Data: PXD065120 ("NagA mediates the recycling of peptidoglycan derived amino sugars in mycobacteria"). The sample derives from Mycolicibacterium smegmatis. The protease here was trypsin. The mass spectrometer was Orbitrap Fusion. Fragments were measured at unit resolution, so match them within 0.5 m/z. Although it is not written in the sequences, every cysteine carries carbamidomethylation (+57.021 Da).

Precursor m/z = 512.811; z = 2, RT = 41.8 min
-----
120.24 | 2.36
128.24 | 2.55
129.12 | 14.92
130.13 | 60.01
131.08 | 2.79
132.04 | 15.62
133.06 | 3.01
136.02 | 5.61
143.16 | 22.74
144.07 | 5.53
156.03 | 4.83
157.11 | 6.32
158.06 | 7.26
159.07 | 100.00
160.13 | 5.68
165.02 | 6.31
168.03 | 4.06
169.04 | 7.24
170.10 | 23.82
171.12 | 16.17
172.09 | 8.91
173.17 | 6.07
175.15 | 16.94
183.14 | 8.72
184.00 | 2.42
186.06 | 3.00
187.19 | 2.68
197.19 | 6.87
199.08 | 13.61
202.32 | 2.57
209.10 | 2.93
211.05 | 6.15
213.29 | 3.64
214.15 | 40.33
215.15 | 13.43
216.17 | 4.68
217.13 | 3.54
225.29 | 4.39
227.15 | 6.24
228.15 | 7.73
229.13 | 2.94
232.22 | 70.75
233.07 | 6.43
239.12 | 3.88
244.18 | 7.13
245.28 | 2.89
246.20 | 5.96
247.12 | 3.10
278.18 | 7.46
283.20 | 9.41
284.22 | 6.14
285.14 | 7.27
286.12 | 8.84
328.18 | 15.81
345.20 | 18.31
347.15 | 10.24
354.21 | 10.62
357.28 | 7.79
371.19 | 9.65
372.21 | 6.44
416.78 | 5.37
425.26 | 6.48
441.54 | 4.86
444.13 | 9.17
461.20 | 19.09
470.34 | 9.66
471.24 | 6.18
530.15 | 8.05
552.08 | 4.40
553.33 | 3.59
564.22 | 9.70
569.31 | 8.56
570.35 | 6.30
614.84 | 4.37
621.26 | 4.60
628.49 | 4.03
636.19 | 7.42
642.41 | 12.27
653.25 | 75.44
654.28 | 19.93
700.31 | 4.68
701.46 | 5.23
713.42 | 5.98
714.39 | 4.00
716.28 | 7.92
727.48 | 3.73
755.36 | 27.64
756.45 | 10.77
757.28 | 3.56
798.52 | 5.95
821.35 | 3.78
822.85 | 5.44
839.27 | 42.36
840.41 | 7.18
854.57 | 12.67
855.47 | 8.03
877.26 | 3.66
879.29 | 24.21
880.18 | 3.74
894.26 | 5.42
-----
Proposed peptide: AVVGEVVPVR
Conf.: 0.90
Modifications: none; Formula: C46H81N13O13; Theoretical neutral mass: 1023.6077 Da; Explained intensity: 13%; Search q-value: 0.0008; Source protein: Alpha-1,4-glucan:maltose-1-phosphate maltosyltransferase (glgE, Q9RP48); Residues whose order the peaks leave open: A1-V2, G4-E5, P8-V9
Interpreted peaks:
175.15	y1
371.19	y3
470.34	y4
569.31	y5
755.36	y7
854.57	y8
157.11	y1-H2O
158.06	y1-NH3
354.21	y3-NH3
143.16	a2
756.45	y7 M+1
855.47	y8 M+1